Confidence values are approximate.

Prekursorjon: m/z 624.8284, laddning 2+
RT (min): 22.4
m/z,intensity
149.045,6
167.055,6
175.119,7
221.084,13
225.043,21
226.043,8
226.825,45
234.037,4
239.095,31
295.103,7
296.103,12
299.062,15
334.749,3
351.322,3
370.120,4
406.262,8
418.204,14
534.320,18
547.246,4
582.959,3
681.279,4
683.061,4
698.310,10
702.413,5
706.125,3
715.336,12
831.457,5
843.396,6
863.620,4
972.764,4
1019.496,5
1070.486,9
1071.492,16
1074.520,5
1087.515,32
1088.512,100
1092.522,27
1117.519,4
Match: [TMTpro]-TQPAENER
Confidence in the match: 99%
Modified residues: a TMTpro tag on the N-terminus; Theoretical neutral mass: 1247.6431 Da; Intensity explained: 18%; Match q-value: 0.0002; Stretches of unproven order: P3-A4, N6-E7
Peak identities:
ion	m/z
y1	175.12
b1	406.26
y3	418.20
b2	534.32
y4	547.25
y6-NH3	698.31
b4	702.41
y6	715.34
b5	831.46
y7	843.40

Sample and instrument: Enzyme used for proteolysis: trypsin. The peptides were measured on Orbitrap Fusion Lumos.